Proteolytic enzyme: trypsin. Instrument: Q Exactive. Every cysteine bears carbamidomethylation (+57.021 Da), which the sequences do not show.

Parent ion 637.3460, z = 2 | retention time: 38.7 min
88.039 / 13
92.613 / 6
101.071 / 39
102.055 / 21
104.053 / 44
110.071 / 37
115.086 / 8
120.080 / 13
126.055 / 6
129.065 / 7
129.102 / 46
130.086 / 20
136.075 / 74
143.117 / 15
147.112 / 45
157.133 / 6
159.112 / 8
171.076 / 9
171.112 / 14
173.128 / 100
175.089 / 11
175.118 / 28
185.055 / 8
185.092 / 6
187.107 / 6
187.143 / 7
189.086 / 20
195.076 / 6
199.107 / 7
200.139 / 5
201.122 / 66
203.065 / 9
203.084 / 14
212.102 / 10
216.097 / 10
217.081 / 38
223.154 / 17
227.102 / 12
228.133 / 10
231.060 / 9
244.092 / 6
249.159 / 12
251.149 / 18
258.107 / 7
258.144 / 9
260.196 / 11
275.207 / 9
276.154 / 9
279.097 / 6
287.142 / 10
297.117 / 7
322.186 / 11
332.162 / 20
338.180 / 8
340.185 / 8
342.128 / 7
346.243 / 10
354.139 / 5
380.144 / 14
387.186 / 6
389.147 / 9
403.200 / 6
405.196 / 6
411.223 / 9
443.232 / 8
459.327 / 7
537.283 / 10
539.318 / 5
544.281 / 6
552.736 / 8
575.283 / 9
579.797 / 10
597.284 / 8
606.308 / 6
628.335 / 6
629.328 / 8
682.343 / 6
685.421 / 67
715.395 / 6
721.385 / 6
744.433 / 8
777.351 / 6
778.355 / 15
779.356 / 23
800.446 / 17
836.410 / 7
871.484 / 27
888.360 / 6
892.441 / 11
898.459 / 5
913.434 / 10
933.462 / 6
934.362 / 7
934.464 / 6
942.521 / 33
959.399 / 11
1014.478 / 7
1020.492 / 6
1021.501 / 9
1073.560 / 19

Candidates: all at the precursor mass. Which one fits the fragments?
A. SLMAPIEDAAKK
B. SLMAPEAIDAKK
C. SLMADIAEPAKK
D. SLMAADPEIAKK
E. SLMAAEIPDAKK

The answer is D. Matching b and y ions: 10 for A, 10 for B, 11 for C, 13 for D and 11 for E.

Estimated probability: 99%
Identified fragments: 173.128 (a2+), 685.421 (y6+), 201.122 (b2+), 129.102 (y1-H2O+), 147.112 (y1+), 104.053 (imm. M), 942.521 (y9+), 871.484 (y8+), 102.055 (imm. E), 130.086 (y1-NH3+), 332.162 (b3+), 1073.560 (y10+), 800.446 (y7+), 88.039 (imm. D), 537.283 (y10++), 346.243 (y3+), 389.147 (int. MAAD), 411.223 (int. PEIA), 275.207 (y2+), 340.185 (int. PEI), 258.107 (int. AAD), 459.327 (y4+), 342.128 (int. DPE), 403.200 (b4+), 628.335 (p-H2O++), 539.318 (int. PEIAK)